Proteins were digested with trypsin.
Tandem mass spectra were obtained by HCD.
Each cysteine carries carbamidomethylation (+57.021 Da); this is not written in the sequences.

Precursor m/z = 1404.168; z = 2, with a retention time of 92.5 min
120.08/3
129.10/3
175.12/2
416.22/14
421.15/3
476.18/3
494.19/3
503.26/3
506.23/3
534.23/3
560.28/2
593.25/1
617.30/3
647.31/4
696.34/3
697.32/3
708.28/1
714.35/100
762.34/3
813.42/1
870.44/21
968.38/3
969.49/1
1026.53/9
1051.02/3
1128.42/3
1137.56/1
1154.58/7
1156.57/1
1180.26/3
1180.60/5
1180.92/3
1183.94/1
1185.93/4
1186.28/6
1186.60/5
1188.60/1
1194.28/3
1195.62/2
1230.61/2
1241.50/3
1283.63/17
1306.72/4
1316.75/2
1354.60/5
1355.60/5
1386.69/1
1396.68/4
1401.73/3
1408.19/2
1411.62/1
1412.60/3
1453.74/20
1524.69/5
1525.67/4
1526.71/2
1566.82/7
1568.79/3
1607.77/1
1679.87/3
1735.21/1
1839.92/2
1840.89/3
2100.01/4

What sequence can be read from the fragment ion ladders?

The precursor sits at m/z 1404.168 with charge 2+, so the neutral mass is 2806.321 Da.

Series: y; read from: C-terminus; start: water plus a proton (19.018):
y1 175.12: +156.10 = R
y(n) 416.22: +241.10 = a gap, left open
y(n) 503.26: +87.04 = S
y(n) 560.28: +57.02 = G
y(n) 617.30: +57.02 = G
y(n) 714.35: +97.05 = P
y(n) 813.42: +99.07 = V
y(n) 870.44: +57.02 = G
y(n) 969.49: +99.05 = V
y(n) 1026.53: +57.04 = G
y(n) 1154.58: +128.05 = Q
y(n) 1283.63: +129.05 = E
y(n) 1453.74: +170.11 = maybe A + V, or G + L/I; order not shown
y(n) 1566.82: +113.08 = L/I
y(n) 1839.92: +273.10 = maybe C(+57.02) + L/I, or S + W; order not shown
Difference between MH+ and the last y ion: 967.41 = a gap, left open

With a proton (1.007) as the starting point, the b ladder from the N-terminus reads:
b(n) 506.23: +505.22 = a gap, left open
b(n) 593.25: +87.02 = S
b(n) 708.28: +115.03 = D
b(n) 968.38: +260.10 = maybe E + M, or L/I + M(+15.99), or P + Y; order not shown
b(n) 1128.42: +160.04 = C(+57.02)
b(n) 1241.50: +113.08 = L/I
b(n) 1354.60: +113.10 = L/I
b(n) 1411.62: +57.02 = G
b(n) 1524.69: +113.07 = L/I

That gives <gap 505.22>SD<gap 260.10>CLLGLEQGVGVPGGS<gap 241.10>R; these steps do not settle the rest. I and L are not distinguished.

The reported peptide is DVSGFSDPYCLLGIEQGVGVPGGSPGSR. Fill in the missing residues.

505.22 = DVSGF (calculated 505.217)
260.10 = PY (calculated 260.116)
241.10 = PGS (calculated 241.106)
The peptide's calculated mass is 2806.323 Da.

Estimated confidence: 0.99
Explained peaks: 175.12 y1; 416.22 y4; 503.26 y5; 560.28 y6; 617.30 y7; 714.35 y8; 813.42 y9; 870.44 y10; 969.49 y11; 1026.53 y12; 1154.58 y13; 1283.63 y14; 1453.74 y16; 1566.82 y17; 1679.87 y18; 1839.92 y19; 2100.01 y21; 506.23 b5; 593.25 b6; 708.28 b7; 968.38 b9; 1128.42 b10; 1241.50 b11; 1354.60 b12; 1411.62 b13; 1524.69 b14; 696.34 y8-H2O; 697.32 y8-NH3; 1137.56 y13-NH3; 421.15 int. PYC; 534.23 int. PYCL; 120.08 imm. F; 1355.60 b12 13C